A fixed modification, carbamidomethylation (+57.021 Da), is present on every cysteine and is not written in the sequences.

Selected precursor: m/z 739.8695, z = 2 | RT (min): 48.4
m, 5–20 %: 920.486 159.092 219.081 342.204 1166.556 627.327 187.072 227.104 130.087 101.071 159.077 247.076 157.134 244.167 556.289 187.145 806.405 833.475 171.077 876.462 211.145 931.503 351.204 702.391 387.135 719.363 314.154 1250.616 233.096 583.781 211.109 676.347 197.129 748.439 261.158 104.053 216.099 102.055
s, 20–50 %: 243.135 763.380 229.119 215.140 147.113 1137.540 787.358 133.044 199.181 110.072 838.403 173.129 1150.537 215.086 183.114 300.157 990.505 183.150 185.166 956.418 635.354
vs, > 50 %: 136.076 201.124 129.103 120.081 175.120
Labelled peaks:
201.12,a2
129.10,y1-18
120.08,F immonium
229.12,b2
147.11,y1
1137.54,y12
133.04,C(cam) immonium
635.35,y7
920.49,y10
342.20,b3
130.09,y1-17
351.20,y3
1250.62,y13
211.11,b2-18
748.44,y8
102.06,a1
Hits:
  EVIGCGDIGAGVGFK (99%)
Modifications: only the fixed ones
Molecular formula: C64H103N17O21S
Error: +0.6 ppm
Backbone bonds with an ion: 7 of 14
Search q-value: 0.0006
Neutral mass: 1477.724 Da
Order taken from the database: E1-V2, G4-C5, G6-D7, G9-V12, G13-F14

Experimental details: Sample conditions: organism: mouse cecal microbiota; treatment: 100% U-13C glucose labelling; medium: deoxygenated M9 medium with 0.3 g/L sodium thioglycolate; setting: anaerobic incubation. The sample was digested using trypsin. The instrument in this experiment was Orbitrap Fusion Lumos; ions were fragmented by HCD.